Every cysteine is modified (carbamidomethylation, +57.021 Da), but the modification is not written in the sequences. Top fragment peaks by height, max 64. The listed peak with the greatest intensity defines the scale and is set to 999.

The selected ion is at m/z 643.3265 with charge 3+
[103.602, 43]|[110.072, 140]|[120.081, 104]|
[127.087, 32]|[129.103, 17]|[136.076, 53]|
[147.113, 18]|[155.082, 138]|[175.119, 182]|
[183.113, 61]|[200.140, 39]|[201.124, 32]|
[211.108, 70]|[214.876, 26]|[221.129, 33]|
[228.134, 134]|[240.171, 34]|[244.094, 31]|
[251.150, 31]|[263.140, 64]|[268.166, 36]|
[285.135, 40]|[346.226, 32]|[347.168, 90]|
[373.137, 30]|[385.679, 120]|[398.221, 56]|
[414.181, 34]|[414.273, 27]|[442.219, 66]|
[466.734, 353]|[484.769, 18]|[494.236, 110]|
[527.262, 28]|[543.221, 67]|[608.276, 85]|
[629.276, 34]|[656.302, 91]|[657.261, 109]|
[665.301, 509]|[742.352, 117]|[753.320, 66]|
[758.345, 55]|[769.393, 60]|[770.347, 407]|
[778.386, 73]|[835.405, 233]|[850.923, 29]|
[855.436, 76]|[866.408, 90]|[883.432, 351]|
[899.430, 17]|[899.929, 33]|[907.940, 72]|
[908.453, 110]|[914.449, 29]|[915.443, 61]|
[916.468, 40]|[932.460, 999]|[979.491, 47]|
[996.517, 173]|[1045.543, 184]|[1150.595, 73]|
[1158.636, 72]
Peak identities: 175.12 y1; 347.17 y3; 494.24 y4; 608.28 y5; 665.30 y6; 778.39 y7; 835.41 y8; 932.46 y9; 466.73 y9++; 1045.54 y10; 1158.64 y11; 850.92 y15++; 907.94 y16++; 228.13 b2; 770.35 b6; 385.68 b6++; 883.43 b7; 442.22 b7++; 996.52 b8; 1150.60 b10; 914.45 y9-H2O; 899.43 y16-NH3++; 211.11 b2-NH3; 753.32 b6-NH3; 866.41 b7-NH3; 979.49 b8-NH3; 200.14 a2; 742.35 a6; 855.44 a7; 127.09 internal-PG-CO; 155.08 internal-PG; 244.09 internal-NE; 251.15 internal-HI; 268.17 internal-IPG; 285.14 internal-FH; 373.14 internal-NEE; 398.22 internal-FHI; 414.18 internal-EFH; 527.26 internal-EFHI; 543.22 internal-EEFH; 110.07 immonium H; 120.08 immonium F; 899.93 y16-NH3++ isotope
Candidate: INEEFHIIPGIGNFGDR
Match confidence: confident, 99%
Modified residues: none | Chemical formula: C87H130N24O26 | Calculated mass: 1926.9588 Da | Error: -0.6 ppm | Protein match: Uridine-cytidine kinase (LOC776992, A0A8V0Y5G1) | Location: 498-514 | Taxon: Gallus gallus

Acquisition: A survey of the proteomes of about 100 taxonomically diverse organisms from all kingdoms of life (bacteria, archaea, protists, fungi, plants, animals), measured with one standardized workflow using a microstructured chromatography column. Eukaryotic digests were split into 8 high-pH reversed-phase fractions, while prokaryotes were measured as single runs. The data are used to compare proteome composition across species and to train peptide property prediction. The sample: organism: Gallus gallus; fraction: high-pH fraction 7. For digestion, trypsin was used. MS instrument: Q Exactive | fragmentation: HCD.